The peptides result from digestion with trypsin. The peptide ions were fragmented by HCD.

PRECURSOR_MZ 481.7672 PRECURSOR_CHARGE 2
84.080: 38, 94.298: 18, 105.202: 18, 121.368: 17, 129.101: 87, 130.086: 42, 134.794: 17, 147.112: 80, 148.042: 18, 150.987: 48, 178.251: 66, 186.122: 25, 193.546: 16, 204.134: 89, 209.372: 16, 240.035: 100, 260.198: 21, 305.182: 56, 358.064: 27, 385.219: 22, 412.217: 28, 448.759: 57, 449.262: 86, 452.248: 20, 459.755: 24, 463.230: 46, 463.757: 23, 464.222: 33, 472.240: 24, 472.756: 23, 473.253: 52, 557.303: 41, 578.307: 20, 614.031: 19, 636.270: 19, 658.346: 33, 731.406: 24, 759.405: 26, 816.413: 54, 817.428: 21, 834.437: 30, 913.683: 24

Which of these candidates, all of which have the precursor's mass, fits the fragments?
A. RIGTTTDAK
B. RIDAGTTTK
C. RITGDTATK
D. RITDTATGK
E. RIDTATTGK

E; RIDTATTGK.

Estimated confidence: confident, 99%
Identified fragments:
204.134,y(2)
129.101,y(1)-H2O
147.112,y(1)
305.182,y(3)
816.413,b(8)
473.253,p-NH3++
130.086,y(1)-NH3
557.303,b(5)
84.080,imm K-NH3
658.346,b(6)
759.405,b(7)
186.122,y(2)-H2O
731.406,a(7)
472.756,p-H2O++
385.219,b(3)
578.307,y(6)